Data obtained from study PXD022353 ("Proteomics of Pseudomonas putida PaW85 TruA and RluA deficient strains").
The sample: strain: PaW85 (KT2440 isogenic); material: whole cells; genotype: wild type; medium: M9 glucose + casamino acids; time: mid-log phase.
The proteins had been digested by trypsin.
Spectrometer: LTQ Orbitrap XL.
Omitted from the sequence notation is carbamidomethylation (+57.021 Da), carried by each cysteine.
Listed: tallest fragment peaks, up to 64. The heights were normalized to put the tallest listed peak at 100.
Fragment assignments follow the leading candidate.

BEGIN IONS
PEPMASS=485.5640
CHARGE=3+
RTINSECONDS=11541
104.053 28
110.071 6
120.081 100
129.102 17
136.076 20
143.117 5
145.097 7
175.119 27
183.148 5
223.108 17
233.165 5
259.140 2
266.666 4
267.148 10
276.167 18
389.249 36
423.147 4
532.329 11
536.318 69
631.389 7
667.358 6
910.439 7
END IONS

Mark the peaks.
175.119,y1 +R
276.167,y2 +T
389.249,y3 +I
536.318,y4 +F
667.358,y5 +M
910.439,y8 +GDA
259.140,y2-NH3
267.148,a2
423.147,internal SYGD
104.053,imm. M
120.081,imm. F
136.076,imm. Y

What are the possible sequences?
FFSYGDAMFITR
Chance of being right: 0.99

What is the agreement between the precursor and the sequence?
A theoretical m/z of 485.5640 puts the error at +0.1 ppm.

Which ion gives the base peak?
m/z 120.081 corresponds to imm. F, i.e. the immonium ion of phenylalanine.